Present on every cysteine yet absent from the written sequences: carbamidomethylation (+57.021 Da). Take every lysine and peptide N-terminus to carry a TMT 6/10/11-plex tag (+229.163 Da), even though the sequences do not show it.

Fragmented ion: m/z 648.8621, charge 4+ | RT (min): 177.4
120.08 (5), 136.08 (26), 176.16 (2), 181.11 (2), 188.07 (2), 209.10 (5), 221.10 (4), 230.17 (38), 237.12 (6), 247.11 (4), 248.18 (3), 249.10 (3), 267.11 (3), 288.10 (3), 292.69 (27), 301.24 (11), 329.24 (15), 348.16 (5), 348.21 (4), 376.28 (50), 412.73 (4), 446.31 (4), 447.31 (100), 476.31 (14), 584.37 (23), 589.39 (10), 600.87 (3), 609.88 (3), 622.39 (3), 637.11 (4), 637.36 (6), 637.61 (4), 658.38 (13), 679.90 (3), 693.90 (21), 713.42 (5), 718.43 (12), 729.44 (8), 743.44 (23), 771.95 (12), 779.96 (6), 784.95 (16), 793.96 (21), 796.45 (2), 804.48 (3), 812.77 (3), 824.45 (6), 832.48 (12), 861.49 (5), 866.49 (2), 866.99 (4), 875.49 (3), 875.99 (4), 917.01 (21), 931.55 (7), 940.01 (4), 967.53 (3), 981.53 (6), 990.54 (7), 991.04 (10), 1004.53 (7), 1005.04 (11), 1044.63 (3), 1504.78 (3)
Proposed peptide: VFLENVIWYAVTNTEHAK - 0.99
Elemental formula: C116[13C]8H188N26[15N]2O32 | Calculated monoisotopic mass: 2591.4154 Da | Share of listed intensity explained: 58% | Protein: Histone H4-like protein type G (H4C7, Q99525) | Residues: 61-78 | Observed mass: 2591.419 Da
Peaks accounted for:
120.08 5 F immonium
136.08 26 Y immonium
176.16 2 n/a
181.11 2 int HA-CO
188.07 2 n/a
209.10 5 int HA
221.10 4 n/a
230.17 38 cleaved tag
237.12 6 n/a
247.11 4 n/a
248.18 3 n/a
249.10 3 int EH-H2O
267.11 3 int EH
288.10 3 n/a
292.69 27 y3++
301.24 11 a1
329.24 15 b1
348.16 5 n/a
348.21 4 y4-H2O++
376.28 50 y1
412.73 4 n/a
446.31 4 n/a
447.31 100 y2
476.31 14 b2
584.37 23 y3
589.39 10 b3
600.87 3 n/a
609.88 3 n/a
622.39 3 n/a
637.11 4 n/a
637.36 6 n/a
637.61 4 n/a
658.38 13 n/a
679.90 3 n/a
693.90 21 n/a
713.42 5 y4
718.43 12 b4
729.44 8 n/a
743.44 23 n/a
771.95 12 n/a
779.96 6 n/a
784.95 16 n/a
793.96 21 n/a
796.45 2 y5-H2O
804.48 3 a5
812.77 3 n/a
824.45 6 n/a
832.48 12 b5
861.49 5 n/a
866.49 2 n/a
866.99 4 n/a
875.49 3 n/a
875.99 4 n/a
917.01 21 n/a
931.55 7 b6
940.01 4 n/a
967.53 3 n/a
981.53 6 n/a
990.54 7 n/a
991.04 10 n/a
1004.53 7 n/a
1005.04 11 n/a
1044.63 3 b7
1504.78 3 n/a

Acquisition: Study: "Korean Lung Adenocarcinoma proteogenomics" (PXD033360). Organism(s): Homo sapiens. Experimental condition: material: lung tissue; clinical group: never-smoker lung adenocarcinoma without EGFR or ALK alteration; extract: tryptic peptides, high-pH reversed-phase fraction, global proteome; fraction: 24. The peptides come from proteins digested with trypsin. Instrument: Q Exactive, HCD.